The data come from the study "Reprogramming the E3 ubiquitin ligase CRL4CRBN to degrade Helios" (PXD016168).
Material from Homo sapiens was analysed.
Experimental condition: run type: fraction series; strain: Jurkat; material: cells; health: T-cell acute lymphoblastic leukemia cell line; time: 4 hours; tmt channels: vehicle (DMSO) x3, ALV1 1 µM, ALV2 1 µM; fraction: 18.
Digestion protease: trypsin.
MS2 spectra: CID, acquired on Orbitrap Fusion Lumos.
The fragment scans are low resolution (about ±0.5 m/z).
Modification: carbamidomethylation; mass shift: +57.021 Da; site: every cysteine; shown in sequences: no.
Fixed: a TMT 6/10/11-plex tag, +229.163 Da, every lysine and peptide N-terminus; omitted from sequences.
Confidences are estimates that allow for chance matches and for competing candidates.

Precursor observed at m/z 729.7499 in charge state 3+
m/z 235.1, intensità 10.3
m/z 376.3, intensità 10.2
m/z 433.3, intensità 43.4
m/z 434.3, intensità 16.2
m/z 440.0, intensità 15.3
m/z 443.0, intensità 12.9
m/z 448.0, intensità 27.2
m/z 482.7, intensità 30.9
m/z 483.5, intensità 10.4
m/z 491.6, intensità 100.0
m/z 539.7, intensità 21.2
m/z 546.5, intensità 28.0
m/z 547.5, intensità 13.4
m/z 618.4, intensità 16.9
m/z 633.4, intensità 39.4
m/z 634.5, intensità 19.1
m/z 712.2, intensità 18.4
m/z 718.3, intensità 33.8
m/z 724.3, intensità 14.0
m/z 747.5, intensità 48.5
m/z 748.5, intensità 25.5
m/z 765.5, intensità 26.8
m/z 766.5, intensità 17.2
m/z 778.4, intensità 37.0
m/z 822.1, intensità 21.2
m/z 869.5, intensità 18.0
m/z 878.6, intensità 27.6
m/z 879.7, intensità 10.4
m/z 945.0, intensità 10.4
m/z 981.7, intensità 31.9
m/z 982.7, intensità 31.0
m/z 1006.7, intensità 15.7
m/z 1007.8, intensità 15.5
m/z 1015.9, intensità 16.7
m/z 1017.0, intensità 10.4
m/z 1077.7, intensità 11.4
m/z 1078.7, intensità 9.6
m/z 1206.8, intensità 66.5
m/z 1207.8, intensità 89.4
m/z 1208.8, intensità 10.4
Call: LFQFLQAEPHNSLGK
Est. probability: 99%
Competing matches: none in contention
Modified residues: only the fixed ones; Calculated monoisotopic mass: 2186.2254 Da; Error: +1.1 ppm; Matched intensity: 64%; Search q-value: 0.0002; Taxon: Homo sapiens; Residues whose order the peaks leave open: L1-Q3
Annotated peaks: y(1) 376.3, y(2) 433.3, y(2) 13C 434.3, b(5)++ 440.0, y(6)++ 443.0, y(7)++ 491.6, b(7)++ 539.7, y(3) 546.5, y(3) 13C 547.5, b(3) 618.4, y(4) 633.4, y(4) 13C 634.5, y(11)++ or b(10)-H2O++ 712.2, y(5) 747.5, b(4) 765.5, b(4) 13C 766.5, b(11)++ 778.4, b(5) 878.6, b(5) 13C 879.7, y(7) 981.7, b(6) 1006.7, b(7) 1077.7, b(7) 13C 1078.7, b(8) 1206.8